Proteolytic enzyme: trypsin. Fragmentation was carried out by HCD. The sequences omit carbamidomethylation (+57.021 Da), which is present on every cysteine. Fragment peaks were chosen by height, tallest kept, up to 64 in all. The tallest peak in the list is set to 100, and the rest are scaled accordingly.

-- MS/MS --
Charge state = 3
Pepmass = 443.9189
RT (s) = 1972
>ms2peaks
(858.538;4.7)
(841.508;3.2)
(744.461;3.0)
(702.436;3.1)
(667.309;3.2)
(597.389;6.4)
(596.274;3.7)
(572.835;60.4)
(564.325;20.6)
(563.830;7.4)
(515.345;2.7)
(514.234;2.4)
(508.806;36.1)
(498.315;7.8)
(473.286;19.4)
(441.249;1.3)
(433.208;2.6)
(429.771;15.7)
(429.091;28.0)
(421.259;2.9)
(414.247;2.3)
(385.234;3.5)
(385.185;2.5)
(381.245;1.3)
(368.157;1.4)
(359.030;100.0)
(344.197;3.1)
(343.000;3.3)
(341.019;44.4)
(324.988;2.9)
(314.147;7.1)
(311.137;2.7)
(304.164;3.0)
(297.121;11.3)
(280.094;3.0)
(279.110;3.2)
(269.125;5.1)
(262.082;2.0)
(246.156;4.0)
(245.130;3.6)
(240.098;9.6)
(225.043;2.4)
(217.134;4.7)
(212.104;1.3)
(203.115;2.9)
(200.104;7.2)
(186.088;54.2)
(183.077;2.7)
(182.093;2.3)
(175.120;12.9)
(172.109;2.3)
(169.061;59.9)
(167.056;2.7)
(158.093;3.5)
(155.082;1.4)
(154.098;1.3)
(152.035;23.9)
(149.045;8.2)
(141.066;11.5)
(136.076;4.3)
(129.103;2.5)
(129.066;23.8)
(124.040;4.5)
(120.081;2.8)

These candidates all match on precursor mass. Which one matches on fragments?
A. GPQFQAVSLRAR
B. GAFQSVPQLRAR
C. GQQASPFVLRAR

Candidate C, GQQASPFVLRAR. Series b and y, matched ions: 4 for A, 4 for B and 12 for C.

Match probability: 99%
Interpreted peaks: 120.081 [imm F], 158.093 [a2], 169.061 [b2-NH3], 172.109 [internal QA-CO], 175.120 [y1], 186.088 [b2], 200.104 [internal QA], 217.134 [internal PF-CO], 245.130 [internal PF], 246.156 [y2], 297.121 [b3-NH3], 314.147 [b3], 344.197 [internal PFV], 368.157 [b4-NH3], 381.245 [y6 2+], 385.185 [b4], 385.234 [y3-NH3], 421.259 [y7-NH3 2+], 429.771 [y7 2+], 473.286 [y8 2+], 498.315 [y4-NH3], 508.806 [y9 2+], 515.345 [y4], 563.830 [y10-H2O 2+], 564.325 [y10-NH3 2+], 572.835 [y10 2+], 597.389 [y5-NH3], 744.461 [y6-NH3], 841.508 [y7-NH3], 858.538 [y7]